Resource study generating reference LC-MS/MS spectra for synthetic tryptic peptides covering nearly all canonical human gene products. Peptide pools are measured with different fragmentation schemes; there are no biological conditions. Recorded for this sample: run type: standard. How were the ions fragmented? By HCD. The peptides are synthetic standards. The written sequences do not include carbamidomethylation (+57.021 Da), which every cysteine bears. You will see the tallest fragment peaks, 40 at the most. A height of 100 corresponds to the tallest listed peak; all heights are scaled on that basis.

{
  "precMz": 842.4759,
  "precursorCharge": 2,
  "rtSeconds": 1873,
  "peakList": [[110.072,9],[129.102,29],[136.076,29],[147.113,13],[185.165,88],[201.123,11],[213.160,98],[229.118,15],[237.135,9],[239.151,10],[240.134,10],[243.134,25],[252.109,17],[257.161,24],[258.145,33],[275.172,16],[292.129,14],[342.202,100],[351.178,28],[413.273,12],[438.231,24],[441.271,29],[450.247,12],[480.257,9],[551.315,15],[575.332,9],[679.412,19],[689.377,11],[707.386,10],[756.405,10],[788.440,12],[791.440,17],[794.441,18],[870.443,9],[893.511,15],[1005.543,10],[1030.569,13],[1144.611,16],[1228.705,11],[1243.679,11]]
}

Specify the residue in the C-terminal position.
K (lysine).

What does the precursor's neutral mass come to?
1682.937 Da = 2 × (m/z − 1.00728).

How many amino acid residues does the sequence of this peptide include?
It contains 14 residues.

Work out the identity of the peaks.
147.113: y1, 275.172: y2, 438.231: y3, 551.315: y4, 679.412: y5, 794.441: y6, 893.511: y7, 1030.569: y8, 1144.611: y9, 1243.679: y10, 213.160: b2, 342.202: b3, 441.271: b4, 791.440: b7, 1005.543: b9, 129.102: y1-H2O, 257.161: y2-H2O, 258.145: y2-NH3, 1228.705: b11-H2O, 185.165: a2, 413.273: a4, 201.123: EV-CO internal, 229.118: EV internal, 237.135: HV internal, 243.134: LE internal, 252.109: NH internal, 292.129: YQ internal, 351.178: VNH internal, 450.247: VVNH internal, 480.257: HVDK internal, 110.072: immonium H, 136.076: immonium Y

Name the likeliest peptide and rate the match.
VLEVVNHVDKLYQK - high

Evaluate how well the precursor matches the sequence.
The calculated value is m/z 842.4751, and the resulting error is +1.0 ppm.

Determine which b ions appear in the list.
b2, b3, b4, b7 and b9.

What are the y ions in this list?
y1, y2, y3, y4, y5, y6, y7, y8, y9 and y10.